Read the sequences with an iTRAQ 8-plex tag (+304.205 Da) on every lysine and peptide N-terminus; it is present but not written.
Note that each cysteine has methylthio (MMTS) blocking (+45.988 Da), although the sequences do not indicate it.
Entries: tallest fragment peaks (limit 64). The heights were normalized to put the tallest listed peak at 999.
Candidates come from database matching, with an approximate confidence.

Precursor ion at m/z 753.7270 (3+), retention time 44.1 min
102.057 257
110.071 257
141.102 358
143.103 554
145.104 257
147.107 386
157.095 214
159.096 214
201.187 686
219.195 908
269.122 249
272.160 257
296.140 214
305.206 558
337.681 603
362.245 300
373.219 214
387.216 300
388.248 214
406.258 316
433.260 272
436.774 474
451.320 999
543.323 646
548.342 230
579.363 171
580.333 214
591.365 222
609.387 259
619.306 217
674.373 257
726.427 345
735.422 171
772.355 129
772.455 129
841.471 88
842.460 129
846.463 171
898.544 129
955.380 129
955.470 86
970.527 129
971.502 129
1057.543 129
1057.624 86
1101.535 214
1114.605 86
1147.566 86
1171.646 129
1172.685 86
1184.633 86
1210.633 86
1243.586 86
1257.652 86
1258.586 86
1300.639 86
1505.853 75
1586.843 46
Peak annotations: [(451.320, "y1"), (841.471, "y4"), (970.527, "y5"), (1101.535, "y6"), (406.258, "b1"), (543.323, "b2"), (272.160, "b2 2+"), (674.373, "b3"), (337.681, "b3 2+"), (387.216, "b4 2+"), (110.071, "H immonium")]
Rank 1: THMVVANTMEDFQK (secure)
Precursor error: -2.5 ppm; Bond coverage: 8 of 13; Source protein: Bifunctional glutamate/proline--tRNA ligase (EPRS1, P07814); Protein positions: 1422-1435; Stretches of unproven order: V5-T8, D11-Q13

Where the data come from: The origin of the sample is Homo sapiens. Recorded for this sample: strain: Calu-3; material: cells. Protein digestion was performed with trypsin. Instrument = TripleTOF 5600.